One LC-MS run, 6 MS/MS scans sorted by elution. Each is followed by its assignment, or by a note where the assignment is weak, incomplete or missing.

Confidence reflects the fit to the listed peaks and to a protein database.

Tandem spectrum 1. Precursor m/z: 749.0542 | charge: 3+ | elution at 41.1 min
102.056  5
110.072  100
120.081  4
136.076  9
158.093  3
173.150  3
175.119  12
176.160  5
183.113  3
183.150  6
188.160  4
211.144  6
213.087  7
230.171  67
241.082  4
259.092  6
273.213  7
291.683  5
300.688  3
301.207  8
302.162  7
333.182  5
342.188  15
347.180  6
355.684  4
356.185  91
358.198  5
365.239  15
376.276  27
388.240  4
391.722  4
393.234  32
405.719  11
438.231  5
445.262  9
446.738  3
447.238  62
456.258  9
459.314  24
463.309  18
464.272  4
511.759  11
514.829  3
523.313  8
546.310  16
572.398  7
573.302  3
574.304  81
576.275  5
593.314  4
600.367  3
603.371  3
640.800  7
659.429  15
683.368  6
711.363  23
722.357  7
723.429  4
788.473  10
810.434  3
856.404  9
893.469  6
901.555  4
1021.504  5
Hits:
1) [TMT6plex]-ASGEHVT[Dehydrated]EEEIESLM[Oxidation]K[TMT6plex] (0.80)
2) [TMT6plex]-ASGEHVTE[Dehydrated]EEIESLM[Oxidation]K[TMT6plex] (0.05)
The site of the modification is ambiguous.
Protein: Troponin C, skeletal muscle (Tnnc2, P20801)
Neutral mass: 2244.141 Da
Identified fragments (first sequence): y1 +K[TMT6plex] = 376.276, y2 +M[Oxidation] = 523.313, y4 +SL = 723.429, b1 +[TMT6plex]-A = 301.207, b2 +S = 388.240, b3 +G = 445.262, b4 +E = 574.304, b5 +H = 711.363, b5(2+) = 356.185, b6 +V = 810.434, b6(2+) = 405.719, b7 +T[Dehydrated] = 893.469, b7(2+) = 447.238, b8(2+) +E = 511.759, b9(2+) +E = 576.275, b10(2+) +E = 640.800, y2-CH4SO = 459.314, y3-CH4SO = 572.398, y4-CH4SO = 659.429, y5-CH4SO = 788.473, y6-CH4SO = 901.555, b5-H2O(2+) = 347.180, b7-H2O(2+) = 438.231, a1 = 273.213, a4 = 546.310, a5 = 683.368, VT[Dehydrated] internal = 183.113, T[Dehydrated]E internal = 213.087, EE-H2O internal = 241.082, EE internal = 259.092, imm. E = 102.056, imm. H = 110.072, cleaved tag = 230.171

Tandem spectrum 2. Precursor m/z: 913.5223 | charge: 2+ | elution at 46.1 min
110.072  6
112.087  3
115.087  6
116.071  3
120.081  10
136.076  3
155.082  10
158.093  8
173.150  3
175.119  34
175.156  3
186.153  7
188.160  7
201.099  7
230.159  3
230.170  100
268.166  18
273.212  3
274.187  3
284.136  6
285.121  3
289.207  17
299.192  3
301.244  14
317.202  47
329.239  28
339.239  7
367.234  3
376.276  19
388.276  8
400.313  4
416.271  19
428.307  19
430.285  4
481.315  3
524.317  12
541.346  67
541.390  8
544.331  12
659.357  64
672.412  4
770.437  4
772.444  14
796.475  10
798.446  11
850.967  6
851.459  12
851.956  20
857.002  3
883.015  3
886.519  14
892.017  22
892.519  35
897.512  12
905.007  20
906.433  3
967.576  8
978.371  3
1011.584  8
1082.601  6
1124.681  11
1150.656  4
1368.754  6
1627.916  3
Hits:
1) [TMT6plex]-SVQDLRVAGEPGLVR isolated at M+1 (0.90)
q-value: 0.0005
Protein: Striated muscle-specific serine/threonine-protein kinase (Speg, Q62407)
Neutral mass: 1825.030 Da (M+1 peak)
Identified fragments: y1 +R = 175.119, y2 +V = 274.187, y5 +PGL = 541.346, y8 +AGE = 798.446, y9 +V = 897.512, b1 +[TMT6plex]-S = 317.202, b2 +V = 416.271, b3 +Q = 544.331, b4 +D = 659.357, b5 +L = 772.444, y1-NH3 = 158.093, y5-NH3 = 524.317, a1 = 289.207, a2 = 388.276, PGL internal = 268.166, PGLV internal = 367.234, imm. R-NH3 = 112.087, cleaved tag = 230.170

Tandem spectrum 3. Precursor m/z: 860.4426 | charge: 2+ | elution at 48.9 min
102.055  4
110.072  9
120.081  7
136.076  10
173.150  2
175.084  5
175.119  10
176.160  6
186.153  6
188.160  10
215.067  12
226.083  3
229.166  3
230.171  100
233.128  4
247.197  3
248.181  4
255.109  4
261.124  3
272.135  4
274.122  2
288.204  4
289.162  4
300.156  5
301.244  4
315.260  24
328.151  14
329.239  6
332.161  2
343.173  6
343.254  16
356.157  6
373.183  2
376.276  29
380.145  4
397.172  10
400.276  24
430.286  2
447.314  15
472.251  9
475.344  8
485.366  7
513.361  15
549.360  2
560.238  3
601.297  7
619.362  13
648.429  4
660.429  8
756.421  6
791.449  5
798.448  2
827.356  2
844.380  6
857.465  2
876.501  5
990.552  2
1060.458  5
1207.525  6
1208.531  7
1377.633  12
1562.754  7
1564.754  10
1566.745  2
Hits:
1) [TMT6plex]-IGIFSENEEVTD[Dehydrated]R (0.90)
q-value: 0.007
Protein: Sarcoplasmic/endoplasmic reticulum calcium ATPase 1 (Atp2a1, Q8R429)
Neutral mass: 1718.871 Da
Identified fragments: y1 +R = 175.119, y2 +D[Dehydrated] = 272.135, y3 +T = 373.183, y4 +V = 472.251, y5 +E = 601.297, y7 +NE = 844.380, y9 +SE = 1060.458, y10 +F = 1207.525, y12 +GI = 1377.633, b1 +[TMT6plex]-I = 343.254, b2 +G = 400.276, b3 +I = 513.361, b4 +F = 660.429, b6 +SE = 876.501, b7 +N = 990.552, y2-NH3 = 255.109, y3-NH3 = 356.157, y7-NH3 = 827.356, a1 = 315.260, a3 = 485.366, imm. E = 102.055, imm. F = 120.081, cleaved tag = 230.171, y10+i = 1208.531

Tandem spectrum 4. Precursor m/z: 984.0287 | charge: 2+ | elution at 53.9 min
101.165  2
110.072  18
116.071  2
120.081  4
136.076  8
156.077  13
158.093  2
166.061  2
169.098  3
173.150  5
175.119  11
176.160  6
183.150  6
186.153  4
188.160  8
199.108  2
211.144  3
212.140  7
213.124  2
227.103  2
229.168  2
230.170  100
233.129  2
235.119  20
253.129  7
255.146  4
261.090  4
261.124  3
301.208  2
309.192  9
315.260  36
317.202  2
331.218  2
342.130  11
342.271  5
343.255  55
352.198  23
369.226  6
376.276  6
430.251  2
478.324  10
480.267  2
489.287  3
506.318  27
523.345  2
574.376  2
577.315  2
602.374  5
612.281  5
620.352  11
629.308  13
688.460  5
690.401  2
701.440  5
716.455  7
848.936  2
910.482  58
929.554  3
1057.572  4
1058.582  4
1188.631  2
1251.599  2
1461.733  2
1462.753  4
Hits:
1) [TMT6plex]-IYPLPEDPAIPM[Dioxidation]PPR (0.85)
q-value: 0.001
Protein: Dysferlin (Dysf, Q9ESD7)
Neutral mass: 1966.043 Da
Identified fragments: y1 +R = 175.119, y3 +PP = 369.226, y5 +PM[Dioxidation] = 629.308, y8 +PAI = 910.482, y11 +PED = 1251.599, y13 +PL = 1461.733, b1 +[TMT6plex]-I = 343.255, b2 +Y = 506.318, b4 +PL = 716.455, b7 +PED = 1057.572, y1-NH3 = 158.093, y2-NH3 = 255.146, y3-NH3 = 352.198, y5-NH3 = 612.281, a1 = 315.260, a2 = 478.324, a4 = 688.460, PA internal = 169.098, PL-CO internal = 183.150, PE-CO internal = 199.108, PL internal = 211.144, PE internal = 227.103, YP-CO internal = 233.129, PM[Dioxidation] internal = 261.090, YP internal = 261.124, PED internal = 342.130, imm. Y = 136.076, cleaved tag = 230.170, b7+i = 1058.582

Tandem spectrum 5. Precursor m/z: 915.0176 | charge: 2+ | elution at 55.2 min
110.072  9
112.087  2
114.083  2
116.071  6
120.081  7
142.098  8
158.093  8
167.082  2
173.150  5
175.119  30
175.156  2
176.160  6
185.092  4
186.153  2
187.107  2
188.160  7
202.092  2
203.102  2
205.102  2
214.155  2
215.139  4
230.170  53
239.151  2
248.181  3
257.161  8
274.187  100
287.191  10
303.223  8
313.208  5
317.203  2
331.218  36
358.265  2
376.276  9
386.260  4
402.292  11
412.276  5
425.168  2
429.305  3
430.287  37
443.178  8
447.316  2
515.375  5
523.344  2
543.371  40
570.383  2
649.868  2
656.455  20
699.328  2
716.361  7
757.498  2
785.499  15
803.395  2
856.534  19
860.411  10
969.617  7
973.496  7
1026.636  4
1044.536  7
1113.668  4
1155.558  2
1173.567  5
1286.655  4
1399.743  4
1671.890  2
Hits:
1) [TMT6plex]-TVLLEALGSPSE[Methyl]DVR (0.70)
2) [TMT6plex]-TVLLEALGSPSED[Methyl]VR (0.15)
The site of the modification is ambiguous.
Protein: Cullin-associated NEDD8-dissociated protein 2 (Cand2, Q6ZQ73)
Neutral mass: 1828.021 Da
Identified fragments (first sequence): y1 +R = 175.119, y2 +V = 274.187, y6 = 716.361, y7 +S = 803.395, y8 +G = 860.411, y9 +L = 973.496, y10 +A = 1044.536, y11 +E = 1173.567, y12 +L = 1286.655, y13 +L = 1399.743, b1 +[TMT6plex]-T = 331.218, b2 +V = 430.287, b3 +L = 543.371, b4 +L = 656.455, b5 +E = 785.499, b6 +A = 856.534, b7 +L = 969.617, b8 +G = 1026.636, b9 +S = 1113.668, y1-NH3 = 158.093, y2-NH3 = 257.161, y6-NH3 = 699.328, y11-H2O = 1155.558, b2-H2O = 412.276, a1 = 303.223, a2 = 402.292, a3 = 515.375, a5 = 757.498, SP-H2O internal = 167.082, SP internal = 185.092, PSE[Methyl]D internal = 443.178, imm. R-NH3 = 112.087, cleaved tag = 230.170

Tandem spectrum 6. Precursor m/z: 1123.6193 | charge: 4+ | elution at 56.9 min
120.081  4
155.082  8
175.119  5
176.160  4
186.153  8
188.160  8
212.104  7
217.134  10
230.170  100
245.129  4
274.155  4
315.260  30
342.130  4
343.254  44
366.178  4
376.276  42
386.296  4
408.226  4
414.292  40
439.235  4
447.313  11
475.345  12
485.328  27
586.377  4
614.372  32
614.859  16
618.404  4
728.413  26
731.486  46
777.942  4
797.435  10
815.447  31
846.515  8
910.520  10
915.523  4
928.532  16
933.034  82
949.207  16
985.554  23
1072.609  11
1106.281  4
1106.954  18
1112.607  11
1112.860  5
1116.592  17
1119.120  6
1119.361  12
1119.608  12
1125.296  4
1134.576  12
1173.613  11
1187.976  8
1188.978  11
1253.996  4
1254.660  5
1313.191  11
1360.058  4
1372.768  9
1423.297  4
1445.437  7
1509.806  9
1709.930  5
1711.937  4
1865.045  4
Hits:
1) [TMT6plex]-IAAENSIGMGPFVETPNALVIRDPITVPERP[Oxidation]EDLEVK[TMT6plex] (0.10)
2) [TMT6plex]-IAAENSIGMGPFVETPNALVIRDP[Oxidation]ITVPERPEDLEVK[TMT6plex] (0.10)
3) [TMT6plex]-IAAENSIGMGPFVETPNALVIRDPITVP[Oxidation]ERPEDLEVK[TMT6plex] (0.10)
The site of the modification is ambiguous.
Neutral mass: 4490.448 Da
Identified fragments (first sequence): y1 +K[TMT6plex] = 376.276, y2 +V = 475.345, y27(3+) = 1106.954, y35(3+) = 1360.058, b1 +[TMT6plex]-I = 343.254, b2 +A = 414.292, b3 +A = 485.328, b4 +E = 614.372, b5 +N = 728.413, b6 +S = 815.447, b7 +I = 928.532, b8 +G = 985.554, b9 +M = 1116.592, b10 +G = 1173.613, b23(2+) = 1313.191, y3-H2O = 586.377, b6-H2O = 797.435, b7-H2O = 910.520, b27-NH3(2+) = 1509.806, a1 = 315.260, a2 = 386.296, prec-NH3(4+) = 1119.361, GP internal = 155.082, PN internal = 212.104, PF-CO internal = 217.134, PF internal = 245.129, imm. F = 120.081, cleaved tag = 230.170, prec-NH3(4+)+i = 1119.608

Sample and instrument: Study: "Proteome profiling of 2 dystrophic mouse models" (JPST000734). The sample was prepared from Mus musculus. Sample conditions: strain: C57BL/6 background; material: tibialis anterior muscle; health: mixed: healthy and Duchenne muscular dystrophy models; time: 80 weeks of age; multiplexed genotypes: wild type, mdx, mdx52 (3 mice each); fraction: IEF fraction 37. enzyme=trypsin. Data were collected with HCD fragmentation on Q Exactive.